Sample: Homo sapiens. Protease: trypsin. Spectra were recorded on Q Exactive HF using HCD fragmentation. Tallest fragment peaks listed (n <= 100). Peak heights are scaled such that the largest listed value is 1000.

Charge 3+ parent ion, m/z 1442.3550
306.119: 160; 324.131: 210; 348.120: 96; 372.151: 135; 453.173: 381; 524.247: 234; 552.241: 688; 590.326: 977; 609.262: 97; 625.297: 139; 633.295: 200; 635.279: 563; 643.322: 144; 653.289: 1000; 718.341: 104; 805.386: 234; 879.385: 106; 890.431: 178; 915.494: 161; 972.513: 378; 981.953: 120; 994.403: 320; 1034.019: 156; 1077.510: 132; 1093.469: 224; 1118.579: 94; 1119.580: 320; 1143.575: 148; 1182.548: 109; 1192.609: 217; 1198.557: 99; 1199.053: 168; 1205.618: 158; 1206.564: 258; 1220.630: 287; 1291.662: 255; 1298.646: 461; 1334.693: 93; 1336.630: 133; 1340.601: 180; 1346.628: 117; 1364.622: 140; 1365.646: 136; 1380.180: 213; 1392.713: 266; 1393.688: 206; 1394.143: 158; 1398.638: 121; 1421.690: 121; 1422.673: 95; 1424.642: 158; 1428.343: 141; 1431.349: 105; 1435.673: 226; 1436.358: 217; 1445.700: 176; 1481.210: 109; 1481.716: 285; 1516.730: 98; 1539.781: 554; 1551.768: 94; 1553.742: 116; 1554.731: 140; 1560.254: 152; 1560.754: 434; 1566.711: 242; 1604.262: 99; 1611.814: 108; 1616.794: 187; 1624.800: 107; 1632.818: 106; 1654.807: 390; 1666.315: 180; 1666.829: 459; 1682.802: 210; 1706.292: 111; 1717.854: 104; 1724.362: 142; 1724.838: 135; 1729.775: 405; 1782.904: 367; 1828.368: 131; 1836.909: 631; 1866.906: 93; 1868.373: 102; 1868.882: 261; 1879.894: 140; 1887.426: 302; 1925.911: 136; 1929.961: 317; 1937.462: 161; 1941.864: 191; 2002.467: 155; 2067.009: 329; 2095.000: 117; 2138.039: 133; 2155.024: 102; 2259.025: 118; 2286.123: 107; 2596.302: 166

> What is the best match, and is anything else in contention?
HGEEVTPEDVLSAAMYPDVFAHFKDFTATFGPLDSLNTR - confident, 99%

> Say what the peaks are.
y5 (590.326), y8 (915.494), y9 (972.513), y10 (1119.580), y11 (1220.630), y12 (1291.662), y13 (1392.713), y14 (1539.781), y15 (1654.807), y16 (1782.904), y17 (1929.961), y18²⁺ (1034.019), y21²⁺ (1192.609), y23 (2596.302), y23²⁺ (1298.646), y24²⁺ (1380.180), y25²⁺ (1445.700), y26²⁺ (1481.210), y27²⁺ (1516.730), y28²⁺ (1560.254), y29²⁺ (1616.794), y30²⁺ (1666.315), y34²⁺ (1887.426), b3 (324.131), b4 (453.173), b5 (552.241), b6 (653.289), b8 (879.385), b9 (994.403), b10 (1093.469), b11 (1206.564), b13 (1364.622), b14 (1435.673), b14²⁺ (718.341), b15 (1566.711), b16 (1729.775), b18 (1941.864), b21 (2259.025), b22²⁺ (1198.557), b34²⁺ (1868.373), y33-NH3²⁺ (1828.368), b3-H2O (306.119), b6-H2O (635.279), b13-H2O (1346.628), a5 (524.247), a6 (625.297), a13 (1336.630), precursor-H2O³⁺ (1436.358), b22²⁺ M+1 (1199.053), y26²⁺ M+1 (1481.716), y28²⁺ M+1 (1560.754), y30²⁺ M+1 (1666.829), b34²⁺ M+1 (1868.882)